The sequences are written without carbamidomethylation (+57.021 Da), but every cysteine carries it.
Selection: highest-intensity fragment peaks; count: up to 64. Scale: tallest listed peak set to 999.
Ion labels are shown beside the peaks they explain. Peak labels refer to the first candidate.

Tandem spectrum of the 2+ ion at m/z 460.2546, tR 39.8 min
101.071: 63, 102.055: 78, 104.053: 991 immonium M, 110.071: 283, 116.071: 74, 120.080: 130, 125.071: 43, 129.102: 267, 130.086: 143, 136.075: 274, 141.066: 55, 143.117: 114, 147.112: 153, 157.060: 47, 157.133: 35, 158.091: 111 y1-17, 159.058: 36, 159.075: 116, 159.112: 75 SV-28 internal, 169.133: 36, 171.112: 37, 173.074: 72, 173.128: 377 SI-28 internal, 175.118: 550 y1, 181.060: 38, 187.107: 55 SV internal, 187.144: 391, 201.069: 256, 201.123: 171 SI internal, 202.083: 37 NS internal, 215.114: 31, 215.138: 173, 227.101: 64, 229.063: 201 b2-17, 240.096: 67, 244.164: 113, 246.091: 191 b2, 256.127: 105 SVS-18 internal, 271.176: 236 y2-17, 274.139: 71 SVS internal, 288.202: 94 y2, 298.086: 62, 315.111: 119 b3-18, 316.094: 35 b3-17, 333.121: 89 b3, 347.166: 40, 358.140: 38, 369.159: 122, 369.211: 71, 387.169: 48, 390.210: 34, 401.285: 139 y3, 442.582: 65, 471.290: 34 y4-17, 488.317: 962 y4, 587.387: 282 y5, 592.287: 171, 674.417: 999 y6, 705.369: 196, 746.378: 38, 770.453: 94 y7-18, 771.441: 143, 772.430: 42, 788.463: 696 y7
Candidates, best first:
1) MNSVSIIR [high]
PTMs: none; Theoretical neutral mass: 918.4957 Da; Share of listed intensity explained: 61%; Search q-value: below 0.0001; Order not fixed by the main ion series: none

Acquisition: Conditions of this sample: material: cell pellet. Enzyme used for proteolysis: trypsin. Acquisition instrument: Q Exactive.